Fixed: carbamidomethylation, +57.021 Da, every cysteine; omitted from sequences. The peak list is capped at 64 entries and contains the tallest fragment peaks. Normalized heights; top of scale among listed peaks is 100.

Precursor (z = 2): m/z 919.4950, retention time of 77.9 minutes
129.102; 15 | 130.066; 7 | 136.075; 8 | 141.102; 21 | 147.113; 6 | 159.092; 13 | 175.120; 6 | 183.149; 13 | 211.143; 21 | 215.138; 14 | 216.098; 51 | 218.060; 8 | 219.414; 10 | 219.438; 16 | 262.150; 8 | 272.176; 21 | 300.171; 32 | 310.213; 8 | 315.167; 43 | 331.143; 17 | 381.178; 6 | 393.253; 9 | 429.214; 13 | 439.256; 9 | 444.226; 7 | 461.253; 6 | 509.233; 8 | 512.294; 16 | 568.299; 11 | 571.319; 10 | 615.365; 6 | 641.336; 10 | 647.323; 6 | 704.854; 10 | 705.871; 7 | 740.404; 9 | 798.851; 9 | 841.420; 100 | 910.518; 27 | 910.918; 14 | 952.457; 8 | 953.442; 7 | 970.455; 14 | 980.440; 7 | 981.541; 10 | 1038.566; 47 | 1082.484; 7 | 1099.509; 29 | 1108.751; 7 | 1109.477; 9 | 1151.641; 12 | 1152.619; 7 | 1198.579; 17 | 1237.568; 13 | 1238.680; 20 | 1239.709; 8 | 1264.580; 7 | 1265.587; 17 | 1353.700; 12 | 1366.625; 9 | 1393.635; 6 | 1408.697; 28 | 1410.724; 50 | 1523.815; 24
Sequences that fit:
  TNVLGDSLGAGIVEHLSR (0.99)
Elemental formula: C78H132N24O27
Monoisotopic mass: 1836.9694 Da
Share of listed intensity explained: 35%
Cleavages seen: 14 of 17
Taxon: Homo sapiens
Specificity: one end was not made by the enzyme
Stretches of unproven order: T1-N2, G11-I12, H15-L16
What each peak is:
- 175.120: y(1)
- 262.150: y(2)
- 512.294: y(4)
- 641.336: y(5)
- 740.404: y(6)
- 910.518: y(8)
- 981.541: y(9)
- 1038.566: y(10)
- 1151.641: y(11)
- 1238.680: y(12)
- 1353.700: y(13)
- 1410.724: y(14)
- 705.871: y(14)²⁺
- 1523.815: y(15)
- 216.098: b(2)
- 315.167: b(3)

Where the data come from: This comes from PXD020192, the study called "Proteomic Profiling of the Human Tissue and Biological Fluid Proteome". The sample comes from Homo sapiens. Sample details: material: frontal cortex; clinical group: normal. Protease for the digest: trypsin. Acquisition: HCD on Q Exactive HF.